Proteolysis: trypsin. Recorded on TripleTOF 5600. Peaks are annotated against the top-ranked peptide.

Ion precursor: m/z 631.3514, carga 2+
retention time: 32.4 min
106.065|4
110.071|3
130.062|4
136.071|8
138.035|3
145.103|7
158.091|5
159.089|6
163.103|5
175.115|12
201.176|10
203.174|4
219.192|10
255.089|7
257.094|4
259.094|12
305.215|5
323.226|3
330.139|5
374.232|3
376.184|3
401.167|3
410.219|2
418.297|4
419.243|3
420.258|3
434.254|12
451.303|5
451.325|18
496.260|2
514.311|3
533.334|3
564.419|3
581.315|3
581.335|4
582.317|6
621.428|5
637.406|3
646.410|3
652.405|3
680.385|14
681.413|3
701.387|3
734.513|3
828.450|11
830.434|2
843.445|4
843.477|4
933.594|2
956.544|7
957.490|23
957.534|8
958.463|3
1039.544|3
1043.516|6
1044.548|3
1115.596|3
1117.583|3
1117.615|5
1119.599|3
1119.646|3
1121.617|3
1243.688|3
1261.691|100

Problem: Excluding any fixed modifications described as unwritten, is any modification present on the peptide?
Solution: Yes, specifically an iTRAQ 8-plex tag on the N-terminus.

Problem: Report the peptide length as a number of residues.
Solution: Residues: 7.

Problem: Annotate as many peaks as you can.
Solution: y1+ = 175.115; y3+ = 419.243; y4+ = 582.317; y6+ = 828.450; b1+ = 434.254; b2+ = 581.315; b3+ = 680.385; b4+ = 843.445; b5+ = 956.544; y1-NH3+ = 158.091; a3+ = 652.405; precursor+ = 1261.691

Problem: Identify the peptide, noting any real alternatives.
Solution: (itraq8)-EFVYLMR 0.99